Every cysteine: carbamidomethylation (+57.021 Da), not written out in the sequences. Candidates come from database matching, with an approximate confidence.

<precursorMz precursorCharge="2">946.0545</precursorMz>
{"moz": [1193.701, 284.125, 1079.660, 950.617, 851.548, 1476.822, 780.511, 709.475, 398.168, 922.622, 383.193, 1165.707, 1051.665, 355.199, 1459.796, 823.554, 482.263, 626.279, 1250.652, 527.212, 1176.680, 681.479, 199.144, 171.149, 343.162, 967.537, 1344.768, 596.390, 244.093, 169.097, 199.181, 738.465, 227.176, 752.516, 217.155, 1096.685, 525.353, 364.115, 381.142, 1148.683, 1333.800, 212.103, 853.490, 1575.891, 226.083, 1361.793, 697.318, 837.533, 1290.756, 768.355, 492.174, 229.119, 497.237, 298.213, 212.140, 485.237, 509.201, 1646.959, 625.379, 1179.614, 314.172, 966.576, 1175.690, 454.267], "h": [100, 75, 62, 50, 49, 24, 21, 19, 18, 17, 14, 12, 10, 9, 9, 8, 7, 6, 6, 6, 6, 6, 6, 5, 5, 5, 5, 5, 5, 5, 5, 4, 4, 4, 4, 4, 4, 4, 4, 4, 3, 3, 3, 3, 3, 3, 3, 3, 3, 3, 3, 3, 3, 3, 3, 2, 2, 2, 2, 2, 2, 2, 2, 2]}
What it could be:
* LLAARAIAAVENPADVVVV | 0.99
Molecular formula: C85H147N23O25
Precursor error: +0.3 ppm
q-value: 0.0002
From protein: Small ribosomal subunit protein uS2 (rps-0, P46769)
Position in protein: 59-77
Taxon: Caenorhabditis elegans
Neutral mass: 1890.094 Da
Termini: one end was not made by the enzyme
Residues the ladder does not order: A4-R5
Peak labels:
mz,ion
169.097,internal PA
199.144,y2-H2O
199.181,a2
212.103,internal NP
217.155,y2
226.083,internal EN-H2O
227.176,b2
229.119,internal VE
244.093,internal EN
284.125,internal PAD
298.213,b3
314.172,internal DVV
343.162,internal VEN
383.193,internal PADV
398.168,internal NPAD
482.263,internal PADVV
525.353,b5
596.390,b6
681.479,a7
709.475,b7
752.516,a8
780.511,b8
823.554,a9
851.548,b9
922.622,a10
950.617,b10
1051.665,a11
1079.660,b11
1165.707,a12
1175.690,b12-H2O
1176.680,b12-NH3
1193.701,b12
1290.756,b13
1333.800,a14
1344.768,b14-NH3
1361.793,b14
1459.796,b15-NH3
1476.822,b15
1575.891,b16

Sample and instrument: The analysed material came from Caenorhabditis elegans. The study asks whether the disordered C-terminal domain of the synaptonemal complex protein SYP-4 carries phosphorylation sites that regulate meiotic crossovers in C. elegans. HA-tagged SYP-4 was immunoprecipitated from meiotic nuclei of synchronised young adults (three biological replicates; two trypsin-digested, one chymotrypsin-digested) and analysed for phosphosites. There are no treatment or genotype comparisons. Conditions of this sample: strain: syp-4::ha(ie29); gfp::cosa-1(meIs8); genotype: HA-tagged SYP-4, GFP-tagged COSA-1; material: meiotic nuclei from germline; time: young adult (48 hours after L1); medium: peptone-enriched nematode growth medium with E. coli OP50; treatment: bait: anti-HA antibody (SYP-4::HA); extract: anti-HA immunoprecipitation, in-gel digestion. The proteins were cleaved with chymotrypsin.